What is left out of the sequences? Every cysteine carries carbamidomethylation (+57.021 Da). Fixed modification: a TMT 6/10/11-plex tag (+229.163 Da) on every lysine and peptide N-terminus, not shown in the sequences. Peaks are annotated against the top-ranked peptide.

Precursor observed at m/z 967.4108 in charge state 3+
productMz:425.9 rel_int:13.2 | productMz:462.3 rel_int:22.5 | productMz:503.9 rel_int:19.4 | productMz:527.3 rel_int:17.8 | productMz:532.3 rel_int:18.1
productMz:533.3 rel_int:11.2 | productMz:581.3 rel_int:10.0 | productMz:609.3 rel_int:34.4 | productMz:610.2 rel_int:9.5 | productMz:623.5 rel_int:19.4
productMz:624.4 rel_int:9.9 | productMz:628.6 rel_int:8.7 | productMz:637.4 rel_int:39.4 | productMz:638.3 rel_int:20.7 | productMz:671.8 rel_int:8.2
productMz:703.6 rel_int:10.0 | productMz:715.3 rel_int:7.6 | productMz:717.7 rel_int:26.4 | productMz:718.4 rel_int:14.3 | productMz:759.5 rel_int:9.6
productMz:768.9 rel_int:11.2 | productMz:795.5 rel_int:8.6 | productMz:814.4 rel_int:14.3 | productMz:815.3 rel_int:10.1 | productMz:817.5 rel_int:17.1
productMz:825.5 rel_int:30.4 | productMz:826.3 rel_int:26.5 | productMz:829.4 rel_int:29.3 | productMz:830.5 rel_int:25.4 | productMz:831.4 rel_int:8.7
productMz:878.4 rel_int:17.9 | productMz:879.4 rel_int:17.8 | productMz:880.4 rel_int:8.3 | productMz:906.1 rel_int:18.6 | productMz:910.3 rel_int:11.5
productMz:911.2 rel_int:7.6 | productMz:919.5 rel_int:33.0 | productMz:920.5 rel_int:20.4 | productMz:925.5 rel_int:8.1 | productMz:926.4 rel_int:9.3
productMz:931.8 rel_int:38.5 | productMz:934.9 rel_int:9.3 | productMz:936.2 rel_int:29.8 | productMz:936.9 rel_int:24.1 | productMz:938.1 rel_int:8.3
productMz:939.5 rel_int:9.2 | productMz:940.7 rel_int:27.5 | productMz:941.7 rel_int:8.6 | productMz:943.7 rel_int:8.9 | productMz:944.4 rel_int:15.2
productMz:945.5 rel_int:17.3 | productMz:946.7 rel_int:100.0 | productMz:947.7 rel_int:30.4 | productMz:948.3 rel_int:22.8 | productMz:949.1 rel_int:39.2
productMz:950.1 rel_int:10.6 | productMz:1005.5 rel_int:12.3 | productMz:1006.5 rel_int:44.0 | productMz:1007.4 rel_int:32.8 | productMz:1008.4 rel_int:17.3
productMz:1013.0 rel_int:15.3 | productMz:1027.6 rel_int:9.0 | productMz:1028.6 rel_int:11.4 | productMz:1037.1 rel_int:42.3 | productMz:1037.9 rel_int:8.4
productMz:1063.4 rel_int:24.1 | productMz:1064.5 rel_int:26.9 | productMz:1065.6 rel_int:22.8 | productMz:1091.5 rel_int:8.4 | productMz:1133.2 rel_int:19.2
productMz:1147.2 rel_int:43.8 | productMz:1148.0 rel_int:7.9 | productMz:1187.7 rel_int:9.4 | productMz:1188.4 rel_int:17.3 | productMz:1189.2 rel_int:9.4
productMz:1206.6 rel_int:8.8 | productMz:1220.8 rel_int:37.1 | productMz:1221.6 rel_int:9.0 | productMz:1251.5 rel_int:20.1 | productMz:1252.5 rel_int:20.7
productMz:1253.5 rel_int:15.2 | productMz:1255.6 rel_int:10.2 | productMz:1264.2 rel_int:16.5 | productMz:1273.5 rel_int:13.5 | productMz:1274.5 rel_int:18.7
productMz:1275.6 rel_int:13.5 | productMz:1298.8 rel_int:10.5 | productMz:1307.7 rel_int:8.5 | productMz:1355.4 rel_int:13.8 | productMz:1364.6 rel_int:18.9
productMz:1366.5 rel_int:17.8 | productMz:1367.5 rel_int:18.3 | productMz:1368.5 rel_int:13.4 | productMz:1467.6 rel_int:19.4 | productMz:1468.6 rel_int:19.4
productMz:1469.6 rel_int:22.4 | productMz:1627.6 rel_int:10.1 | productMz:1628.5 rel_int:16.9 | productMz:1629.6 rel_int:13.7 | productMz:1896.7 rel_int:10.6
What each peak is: 462.3 is y4, 609.3 is y5 +F, 829.4 is y7 +GY, 944.4 is y8 +D, 1091.5 is y9 +M[+15.9949], 1251.5 is y10 +C, 1366.5 is y11 +D, 1467.6 is y12 +T, 1627.6 is y13 +C, 814.4 is y13++, 919.5 is y15++ +PL, 1187.7 is y20++, 527.3 is b2 +CH, 715.3 is b4 +MG, 878.4 is b5 +Y, 1006.5 is b6 +Q, 503.9 is b6++, 1063.4 is b7 +G, 532.3 is b7++, 1273.5 is b9 +PL, 637.4 is b9++, 825.5 is b12++ +CTD, 926.4 is y8-H2O, 1255.6 is b9-H2O, 1027.6 is b15-H2O++, 610.2 is y5 iso1, 1007.4 is b6 iso1, 1367.5 is y11 iso1, 1468.6 is y12 iso1
Best candidate: CHMGYQGPLCTDCM[+15.9949]DGYFSSLR
Reliability: 0.99
Other candidates: none
PTMs: oxidation on M14; Chemical formula: C118[13C]4H183N32[15N]O39S5; Calculated monoisotopic mass: 2899.2059 Da; Explained intensity: 31%; Backbone bonds with an ion: 14 of 21; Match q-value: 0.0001; Protein: Protein disulfide isomerase CRELD2 (CRELD2, Q6UXH1); Species: Homo sapiens; Neutral mass: 2899.211 Da

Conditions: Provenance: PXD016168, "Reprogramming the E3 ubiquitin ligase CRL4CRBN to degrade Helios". Species of origin: Homo sapiens. The sample: run type: fraction series; strain: Jurkat; material: cells; health: T-cell acute lymphoblastic leukemia cell line; time: 4 hours; tmt channels: vehicle (DMSO) x3, ALV1 1 µM, ALV2 1 µM; fraction: 3. Digestion enzyme: trypsin. Run on Orbitrap Fusion Lumos, fragmented with CID. Fragment tolerance: 0.5 m/z.